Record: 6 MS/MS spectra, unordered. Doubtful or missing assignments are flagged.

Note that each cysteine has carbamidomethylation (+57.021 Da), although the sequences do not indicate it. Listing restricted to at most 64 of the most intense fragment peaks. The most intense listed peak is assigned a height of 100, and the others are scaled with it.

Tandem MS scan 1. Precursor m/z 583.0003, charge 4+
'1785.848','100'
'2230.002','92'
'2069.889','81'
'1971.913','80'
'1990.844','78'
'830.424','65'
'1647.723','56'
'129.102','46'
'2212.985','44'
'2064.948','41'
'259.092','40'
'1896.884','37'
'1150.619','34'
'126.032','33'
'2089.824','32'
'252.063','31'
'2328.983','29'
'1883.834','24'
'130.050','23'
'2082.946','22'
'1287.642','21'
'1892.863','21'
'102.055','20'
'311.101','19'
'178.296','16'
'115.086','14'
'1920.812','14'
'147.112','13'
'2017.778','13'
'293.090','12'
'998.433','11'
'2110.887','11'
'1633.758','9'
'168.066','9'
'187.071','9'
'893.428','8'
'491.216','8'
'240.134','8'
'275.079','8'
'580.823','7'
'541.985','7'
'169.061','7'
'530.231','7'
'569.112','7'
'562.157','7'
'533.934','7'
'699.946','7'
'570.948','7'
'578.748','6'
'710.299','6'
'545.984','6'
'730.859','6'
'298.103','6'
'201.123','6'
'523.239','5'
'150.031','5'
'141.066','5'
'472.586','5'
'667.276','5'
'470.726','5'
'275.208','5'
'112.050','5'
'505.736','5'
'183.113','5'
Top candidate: unidentified

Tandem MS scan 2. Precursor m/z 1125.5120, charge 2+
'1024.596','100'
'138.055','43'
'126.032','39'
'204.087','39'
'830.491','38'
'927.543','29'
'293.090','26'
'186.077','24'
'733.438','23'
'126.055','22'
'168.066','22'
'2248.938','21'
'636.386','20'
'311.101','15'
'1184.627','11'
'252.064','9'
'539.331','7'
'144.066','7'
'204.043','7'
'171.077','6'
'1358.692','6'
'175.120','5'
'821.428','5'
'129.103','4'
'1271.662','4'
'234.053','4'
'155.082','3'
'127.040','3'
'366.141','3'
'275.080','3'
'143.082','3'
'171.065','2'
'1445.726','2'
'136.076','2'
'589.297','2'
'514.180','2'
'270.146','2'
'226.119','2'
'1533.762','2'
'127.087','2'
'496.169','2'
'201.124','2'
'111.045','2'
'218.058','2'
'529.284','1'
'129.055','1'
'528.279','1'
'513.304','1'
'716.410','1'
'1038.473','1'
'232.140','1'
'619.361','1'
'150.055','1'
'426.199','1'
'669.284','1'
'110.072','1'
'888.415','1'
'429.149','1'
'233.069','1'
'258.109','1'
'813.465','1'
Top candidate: SLSSSS[Phospho]SSSSSCPPPPPPPVAR as its M+2 isotope [very low]; else SLSSSSS[Phospho]SSSSCPPPPPPPVAR as its M+2 isotope [very low]; else SLSSSSSS[Phospho]SSSCPPPPPPPVAR as its M+2 isotope [very low]; else SLSSS[Phospho]SSSSSSCPPPPPPPVAR as its M+2 isotope [very low]
These differ only in where the modification sits.
Peak annotations, assuming the first:
m/z 1024.596: y(10)
m/z 830.491: y(8)
m/z 927.543: y(9)
m/z 733.438: y(7)
m/z 636.386: y(6)
m/z 1184.627: y(11)
m/z 539.331: y(5)
m/z 1358.692: y(13)
m/z 175.120: y(1)
m/z 1271.662: y(12)
m/z 1445.726: y(14)
m/z 270.146: b(3)-H2O
m/z 201.124: b(2)
m/z 716.410: y(7)-NH3
m/z 619.361: y(6)-NH3
m/z 813.465: y(8)-NH3

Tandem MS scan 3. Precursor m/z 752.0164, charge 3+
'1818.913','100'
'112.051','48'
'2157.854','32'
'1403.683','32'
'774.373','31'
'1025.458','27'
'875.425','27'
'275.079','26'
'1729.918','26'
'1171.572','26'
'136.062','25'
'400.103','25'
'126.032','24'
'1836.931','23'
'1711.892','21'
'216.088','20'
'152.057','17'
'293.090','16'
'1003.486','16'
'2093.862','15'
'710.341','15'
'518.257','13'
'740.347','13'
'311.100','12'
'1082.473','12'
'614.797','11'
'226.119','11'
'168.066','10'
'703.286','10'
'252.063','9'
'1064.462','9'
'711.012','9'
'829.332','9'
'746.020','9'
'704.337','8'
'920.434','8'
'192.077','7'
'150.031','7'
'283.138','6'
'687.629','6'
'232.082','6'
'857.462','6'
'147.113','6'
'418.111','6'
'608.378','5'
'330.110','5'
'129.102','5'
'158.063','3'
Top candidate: GPAGETGDSGPVGPAGATGAQGEQGK as its M+1 isotope [high]
Peak annotations:
m/z 774.373: y(8)
m/z 1025.458: b(12)
m/z 875.425: y(9)
m/z 1171.572: y(13)
m/z 1003.486: y(11)
m/z 518.257: y(5)
m/z 1082.473: b(13)
m/z 614.797: y(14)++
m/z 226.119: b(3)
m/z 1064.462: b(13)-H2O
m/z 829.332: b(10)
m/z 283.138: b(4)
m/z 147.113: y(1)
m/z 129.102: y(1)-H2O

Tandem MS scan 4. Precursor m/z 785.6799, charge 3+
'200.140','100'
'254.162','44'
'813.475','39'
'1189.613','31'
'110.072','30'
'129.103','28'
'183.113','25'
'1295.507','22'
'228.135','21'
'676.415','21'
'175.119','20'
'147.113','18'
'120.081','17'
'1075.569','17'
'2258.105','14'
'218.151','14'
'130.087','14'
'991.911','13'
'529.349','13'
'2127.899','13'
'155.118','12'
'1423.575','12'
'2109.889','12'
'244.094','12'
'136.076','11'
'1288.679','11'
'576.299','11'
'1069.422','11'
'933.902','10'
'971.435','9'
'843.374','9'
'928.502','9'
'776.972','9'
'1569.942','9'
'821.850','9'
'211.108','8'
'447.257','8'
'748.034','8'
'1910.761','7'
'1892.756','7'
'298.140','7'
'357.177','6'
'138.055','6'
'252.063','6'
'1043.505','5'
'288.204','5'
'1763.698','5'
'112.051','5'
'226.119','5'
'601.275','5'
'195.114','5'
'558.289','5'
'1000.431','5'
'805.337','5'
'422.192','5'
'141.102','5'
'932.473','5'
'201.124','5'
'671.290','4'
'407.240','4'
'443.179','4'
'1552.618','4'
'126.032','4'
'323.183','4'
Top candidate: NLEDQLAETQDQLQDETQAK + a calcium ion in place of two protons (+37.947 Da) (site open) [high]
Peak annotations:
m/z 200.140: a(2)
m/z 129.103: y(1)-H2O
m/z 1295.507: b(11)
m/z 228.135: b(2)
m/z 147.113: y(1)
m/z 218.151: y(2)
m/z 130.087: y(1)-NH3
m/z 2127.899: y(18)
m/z 1423.575: b(12)
m/z 2109.889: y(18)-H2O
m/z 576.299: y(5)
m/z 933.902: y(16)-NH3++
m/z 821.850: y(14)++
m/z 211.108: b(2)-NH3
m/z 447.257: y(4)
m/z 357.177: b(3)
m/z 1043.505: y(9)-NH3
m/z 558.289: y(5)-H2O
m/z 932.473: y(8)
m/z 201.124: y(2)-NH3
m/z 671.290: y(11)++

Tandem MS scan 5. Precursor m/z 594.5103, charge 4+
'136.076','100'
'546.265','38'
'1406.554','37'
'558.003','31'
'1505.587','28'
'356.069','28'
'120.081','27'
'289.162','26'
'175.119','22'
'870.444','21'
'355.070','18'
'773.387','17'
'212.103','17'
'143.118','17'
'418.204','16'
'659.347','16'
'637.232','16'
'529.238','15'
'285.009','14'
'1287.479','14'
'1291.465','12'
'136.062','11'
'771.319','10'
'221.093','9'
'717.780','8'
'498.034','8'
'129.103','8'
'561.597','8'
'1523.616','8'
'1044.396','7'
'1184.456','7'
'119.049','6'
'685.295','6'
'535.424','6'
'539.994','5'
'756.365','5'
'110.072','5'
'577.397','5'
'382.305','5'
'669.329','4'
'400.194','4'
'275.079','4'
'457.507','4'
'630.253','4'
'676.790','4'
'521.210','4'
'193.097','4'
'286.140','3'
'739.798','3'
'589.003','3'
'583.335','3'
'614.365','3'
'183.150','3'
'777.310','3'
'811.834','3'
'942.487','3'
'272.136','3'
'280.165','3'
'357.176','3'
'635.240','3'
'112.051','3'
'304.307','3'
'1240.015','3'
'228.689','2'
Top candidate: YGIDATNVGDEGGFAPNIQENR and a calcium ion in place of two protons (+37.947 Da), position not fixed by the fragments [high]
Peak annotations:
m/z 136.076: immonium Y
m/z 546.265: y(4)
m/z 1505.587: b(15)
m/z 120.081: immonium F
m/z 289.162: y(2)
m/z 175.119: y(1)
m/z 870.444: y(7)
m/z 773.387: y(6)
m/z 212.103: internal PN
m/z 418.204: y(3)
m/z 659.347: y(5)
m/z 529.238: y(4)-NH3
m/z 1287.479: b(13)
m/z 771.319: y(14)++
m/z 221.093: b(2)
m/z 1523.616: y(14)-H2O
m/z 685.295: y(12)++
m/z 756.365: y(6)-NH3
m/z 400.194: y(3)-H2O
m/z 193.097: a(2)
m/z 286.140: internal GID
m/z 272.136: y(2)-NH3
m/z 357.176: internal GIDA

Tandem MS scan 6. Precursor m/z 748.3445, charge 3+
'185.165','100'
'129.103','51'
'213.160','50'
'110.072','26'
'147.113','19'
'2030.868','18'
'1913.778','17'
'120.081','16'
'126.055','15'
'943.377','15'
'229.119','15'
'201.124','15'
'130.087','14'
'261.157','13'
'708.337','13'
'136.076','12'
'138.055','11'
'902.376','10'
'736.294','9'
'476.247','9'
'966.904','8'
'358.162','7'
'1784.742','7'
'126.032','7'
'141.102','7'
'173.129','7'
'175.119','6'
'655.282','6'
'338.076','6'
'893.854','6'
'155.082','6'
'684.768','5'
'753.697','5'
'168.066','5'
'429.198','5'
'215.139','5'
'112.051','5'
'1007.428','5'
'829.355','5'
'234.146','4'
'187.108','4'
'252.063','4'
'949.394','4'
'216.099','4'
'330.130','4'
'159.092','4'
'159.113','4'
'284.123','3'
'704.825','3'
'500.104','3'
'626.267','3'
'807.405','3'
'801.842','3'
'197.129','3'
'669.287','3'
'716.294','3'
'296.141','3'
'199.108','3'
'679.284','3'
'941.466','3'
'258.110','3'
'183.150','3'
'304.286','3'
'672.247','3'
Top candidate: LVVEEAINDDNSVVTMSQNK and a calcium ion in place of two protons (+37.947 Da), position not fixed by the fragments [low]
Peak annotations:
m/z 185.165: a(2)
m/z 129.103: y(1)-H2O
m/z 213.160: b(2)
m/z 147.113: y(1)
m/z 2030.868: y(18)
m/z 1913.778: y(17)-H2O
m/z 229.119: internal VE
m/z 201.124: internal VT
m/z 130.087: y(1)-NH3
m/z 261.157: y(2)
m/z 708.337: y(6)
m/z 736.294: y(13)-H2O++
m/z 476.247: y(4)
m/z 358.162: internal VEE
m/z 1784.742: y(16)-H2O
m/z 173.129: internal VT-CO
m/z 429.198: internal VEEA
m/z 1007.428: y(18)-NH3++
m/z 187.108: internal SV
m/z 216.099: internal SQ
m/z 330.130: internal EEA
m/z 159.113: internal SV-CO
m/z 807.405: y(7)
m/z 801.842: y(14)++

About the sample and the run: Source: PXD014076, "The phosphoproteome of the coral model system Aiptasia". The sample is from Exaiptasia diaphana. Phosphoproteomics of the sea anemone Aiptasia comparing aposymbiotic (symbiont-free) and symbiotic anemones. The proteins had been digested by trypsin. The software merged each recognised isotope cluster into one peak at charge 1.